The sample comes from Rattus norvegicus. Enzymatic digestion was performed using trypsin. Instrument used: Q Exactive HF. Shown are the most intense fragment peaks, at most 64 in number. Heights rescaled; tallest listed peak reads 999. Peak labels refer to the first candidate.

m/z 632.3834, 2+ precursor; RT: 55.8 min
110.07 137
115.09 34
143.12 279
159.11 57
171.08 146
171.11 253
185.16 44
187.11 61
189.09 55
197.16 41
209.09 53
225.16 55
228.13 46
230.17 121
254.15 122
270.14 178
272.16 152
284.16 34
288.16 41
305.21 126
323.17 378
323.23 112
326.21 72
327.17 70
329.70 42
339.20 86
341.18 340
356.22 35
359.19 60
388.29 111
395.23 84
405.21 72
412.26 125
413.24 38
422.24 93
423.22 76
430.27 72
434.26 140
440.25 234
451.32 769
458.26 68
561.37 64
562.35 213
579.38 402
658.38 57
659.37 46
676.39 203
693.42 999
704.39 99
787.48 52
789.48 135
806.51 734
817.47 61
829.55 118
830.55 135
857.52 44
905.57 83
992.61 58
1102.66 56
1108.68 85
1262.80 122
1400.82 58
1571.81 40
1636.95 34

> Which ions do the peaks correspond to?
451.32 y1 +K[TMTpro]
579.38 y2 +Q
693.42 y3 +N
806.51 y4 +I
905.57 y5 +V
992.61 y6 +S
171.11 b2 +GL
272.16 b3 +T
359.19 b4 +S
458.26 b5 +V
561.37 y2-H2O
562.35 y2-NH3
676.39 y3-NH3
789.48 y4-NH3
254.15 b3-H2O
341.18 b4-H2O
440.25 b5-H2O
143.12 a2
430.27 a5
159.11 internal SV-CO
171.08 internal TS-H2O
187.11 internal SV
189.09 internal TS
228.13 internal IN
270.14 internal TSV-H2O
288.16 internal TSV
305.21 cleaved tag

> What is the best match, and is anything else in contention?
* GLTSVINQK[TMTpro], very strong, 99%

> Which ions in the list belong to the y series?
y1, y2, y3, y4, y5 and y6.